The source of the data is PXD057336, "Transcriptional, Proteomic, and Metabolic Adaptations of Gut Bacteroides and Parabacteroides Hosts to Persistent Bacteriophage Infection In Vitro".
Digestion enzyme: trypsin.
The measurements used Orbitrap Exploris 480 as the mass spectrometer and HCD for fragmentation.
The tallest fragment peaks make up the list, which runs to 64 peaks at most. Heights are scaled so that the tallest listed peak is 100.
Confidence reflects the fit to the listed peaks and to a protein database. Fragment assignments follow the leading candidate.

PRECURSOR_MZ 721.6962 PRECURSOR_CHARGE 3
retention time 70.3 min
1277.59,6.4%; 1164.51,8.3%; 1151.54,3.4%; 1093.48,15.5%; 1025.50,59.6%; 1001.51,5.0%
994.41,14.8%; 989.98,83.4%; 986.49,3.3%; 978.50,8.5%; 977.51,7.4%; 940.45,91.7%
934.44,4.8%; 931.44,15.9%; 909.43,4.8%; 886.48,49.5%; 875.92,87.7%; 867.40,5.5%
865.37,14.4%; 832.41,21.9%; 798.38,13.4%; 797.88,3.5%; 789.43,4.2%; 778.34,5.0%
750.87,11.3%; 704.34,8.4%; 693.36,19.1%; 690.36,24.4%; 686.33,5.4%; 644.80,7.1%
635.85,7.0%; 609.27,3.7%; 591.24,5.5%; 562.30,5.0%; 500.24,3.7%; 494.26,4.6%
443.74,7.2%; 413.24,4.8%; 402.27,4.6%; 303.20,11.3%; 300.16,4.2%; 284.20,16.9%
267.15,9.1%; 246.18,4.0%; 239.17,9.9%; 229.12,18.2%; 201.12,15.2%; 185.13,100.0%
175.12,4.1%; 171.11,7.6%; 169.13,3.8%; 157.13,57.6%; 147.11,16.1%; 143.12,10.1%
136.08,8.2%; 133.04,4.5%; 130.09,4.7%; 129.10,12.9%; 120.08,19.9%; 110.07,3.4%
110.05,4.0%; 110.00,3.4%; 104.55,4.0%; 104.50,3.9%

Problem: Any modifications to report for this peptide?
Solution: The answer is yes: carbamidomethylation on C16.

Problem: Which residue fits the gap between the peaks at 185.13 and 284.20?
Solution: The residue mass of valine (V) is 99.07, which matches the gap of 99.07.

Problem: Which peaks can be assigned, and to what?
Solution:
| m/z | ion |
|---|---|
| 129.10 | y1-H2O |
| 130.09 | y1-NH3 |
| 133.04 | imm. C(cam) |
| 136.08 | imm. Y |
| 143.12 | internal AV-CO |
| 147.11 | y1 |
| 157.13 | a2 |
| 171.11 | internal AV |
| 185.13 | b2 |
| 201.12 | internal VE-CO |
| 229.12 | internal VE |
| 246.18 | y2 |
| 284.20 | b3 |
| 300.16 | internal AVE |
| 303.20 | y3 |
| 402.27 | y4 |
| 413.24 | b4 |
| 443.74 | y9++ |
| 562.30 | y5 |
| 635.85 | y12++ |
| 690.36 | y7 |
| 693.36 | y13++ |
| 750.87 | y14++ |
| 789.43 | y8 |
| 832.41 | y15++ |
| 867.40 | y16-NH3++ |
| 875.92 | y16++ |
| 886.48 | y9 |
| 931.44 | y17-H2O++ |
| 940.45 | y17++ |
| 989.98 | y18++ |
| 1001.51 | y10 |
| 1025.50 | y19++ |
| 1277.59 | b11 |

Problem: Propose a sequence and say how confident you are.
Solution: IAVESYDDRIDPVGAC[+57.0215]VGVK
Posterior probability: 99%
Next best: none found

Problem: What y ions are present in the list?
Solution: y1, y2, y3, y4, y5, y7, y8, y9, y10, y12, y13, y14, y15, y16, y17, y18 and y19.

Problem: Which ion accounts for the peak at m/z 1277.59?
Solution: Peak at m/z 1277.59, assigned b11: the first 11 residues (IAVESYDDRID), charge 1+.

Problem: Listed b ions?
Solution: b2, b3, b4 and b11.

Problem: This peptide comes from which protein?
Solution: Transcription termination/antitermination protein NusA (nusA, Q8A2A2, Bacteroides thetaiotaomicron), residues 243 to 262 (shared; other genes: 2).